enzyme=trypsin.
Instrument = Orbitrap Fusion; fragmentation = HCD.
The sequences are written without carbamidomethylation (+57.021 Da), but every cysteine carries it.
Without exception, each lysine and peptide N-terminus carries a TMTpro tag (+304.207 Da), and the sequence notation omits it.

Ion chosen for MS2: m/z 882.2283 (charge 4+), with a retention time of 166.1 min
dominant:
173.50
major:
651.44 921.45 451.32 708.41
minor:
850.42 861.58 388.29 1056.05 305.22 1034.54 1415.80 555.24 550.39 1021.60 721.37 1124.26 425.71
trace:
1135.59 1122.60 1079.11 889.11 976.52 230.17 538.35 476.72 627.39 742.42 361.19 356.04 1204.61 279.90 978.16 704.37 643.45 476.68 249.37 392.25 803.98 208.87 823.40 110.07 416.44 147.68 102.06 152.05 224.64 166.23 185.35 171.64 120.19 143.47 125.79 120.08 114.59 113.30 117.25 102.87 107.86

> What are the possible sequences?
- SEAEEAITSFN(+0.98)GHKPPGSSEPITVK: 0.95

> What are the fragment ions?
102.06 = imm E; 110.07 = imm H; 120.08 = imm F; 305.22 = whole tag; 392.25 = b1; 451.32 = y1; 550.39 = y2; 555.24 = int(PPGSSE); 627.39 = int(GHK); 651.44 = y3; 704.37 = b14 3+; 708.41 = y11 2+; 721.37 = b4; 742.42 = int(N(+0.98)GHK); 850.42 = b5; 861.58 = y5; 889.11 = b20 3+; 921.45 = b6; 1021.60 = y14 2+; 1034.54 = b7; 1056.05 = b14 2+; 1079.11 = y15 2+; 1135.59 = b8; 1204.61 = b9-H2O; 1415.80 = y11

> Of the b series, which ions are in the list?
b1, b4, b5, b6, b7, b8, b14 and b20.

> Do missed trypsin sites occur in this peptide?
No missed sites.

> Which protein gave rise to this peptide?
ELAV-like protein 1 (Elavl1, P70372), residues 158 to 182.